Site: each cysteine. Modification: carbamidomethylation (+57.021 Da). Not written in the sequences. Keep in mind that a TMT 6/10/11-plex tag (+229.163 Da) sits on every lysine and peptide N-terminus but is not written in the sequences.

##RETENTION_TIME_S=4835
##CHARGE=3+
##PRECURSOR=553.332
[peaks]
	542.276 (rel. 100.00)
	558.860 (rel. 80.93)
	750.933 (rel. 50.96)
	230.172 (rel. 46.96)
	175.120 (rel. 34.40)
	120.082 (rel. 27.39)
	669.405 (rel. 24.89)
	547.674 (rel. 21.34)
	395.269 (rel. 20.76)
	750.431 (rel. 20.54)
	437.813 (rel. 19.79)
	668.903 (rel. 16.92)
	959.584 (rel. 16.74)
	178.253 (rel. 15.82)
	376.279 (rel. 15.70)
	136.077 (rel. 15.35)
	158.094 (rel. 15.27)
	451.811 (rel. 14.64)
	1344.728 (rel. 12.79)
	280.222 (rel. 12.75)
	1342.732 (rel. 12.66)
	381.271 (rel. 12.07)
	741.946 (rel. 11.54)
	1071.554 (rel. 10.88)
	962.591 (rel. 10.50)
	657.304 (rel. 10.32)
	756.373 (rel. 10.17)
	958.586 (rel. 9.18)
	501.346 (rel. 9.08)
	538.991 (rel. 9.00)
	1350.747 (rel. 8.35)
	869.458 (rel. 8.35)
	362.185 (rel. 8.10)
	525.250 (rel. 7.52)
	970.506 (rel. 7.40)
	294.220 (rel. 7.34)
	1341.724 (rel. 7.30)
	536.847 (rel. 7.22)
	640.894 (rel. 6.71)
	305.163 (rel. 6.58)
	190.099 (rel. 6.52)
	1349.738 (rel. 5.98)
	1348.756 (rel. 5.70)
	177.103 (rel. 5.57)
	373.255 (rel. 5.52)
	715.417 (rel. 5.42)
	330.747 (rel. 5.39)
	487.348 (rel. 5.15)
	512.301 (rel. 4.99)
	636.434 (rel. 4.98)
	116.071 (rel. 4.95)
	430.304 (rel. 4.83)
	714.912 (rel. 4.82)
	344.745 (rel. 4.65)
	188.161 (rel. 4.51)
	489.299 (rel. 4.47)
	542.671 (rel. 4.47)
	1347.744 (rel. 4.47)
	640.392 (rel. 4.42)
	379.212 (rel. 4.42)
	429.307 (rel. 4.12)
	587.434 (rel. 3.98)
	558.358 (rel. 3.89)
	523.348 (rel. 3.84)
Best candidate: KTTLVDYGFR
Probability: 0.99
Other contenders: none
Formula: C71[13C]8H126N16[15N]2O20
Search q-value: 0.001
Species: Desulfitobacterium hafniense
Explained peaks:
* 120.08 = F immonium
* 136.08 = Y immonium
* 158.09 = y1-NH3
* 175.12 = y1
* 230.17 = intact tag
* 294.22 = b1 2+
* 305.16 = y2-NH3
* 344.75 = b2 2+
* 362.19 = y3-NH3
* 379.21 = y3
* 395.27 = b3 2+
* 451.81 = b4 2+
* 501.35 = b5 2+
* 525.25 = y4-NH3
* 542.28 = y4
* 558.86 = b6 2+
* 587.43 = b1
* 640.39 = b7 2+
* 640.89 = b7 2+ iso1
* 657.30 = y5
* 668.90 = b8 2+
* 669.41 = b8 2+ iso1
* 756.37 = y6
* 869.46 = y7
* 970.51 = y8
* 1071.55 = y9

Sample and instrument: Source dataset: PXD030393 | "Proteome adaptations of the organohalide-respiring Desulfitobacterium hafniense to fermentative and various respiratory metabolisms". Sample: Desulfitobacterium hafniense DCB-2. Sample conditions: strain: DCB-2; material: cells; extract: OFF-Gel peptide fraction; fraction: 11. Protein digestion was performed with trypsin. Tandem mass spectra were obtained on Orbitrap Fusion Lumos by means of HCD fragmentation.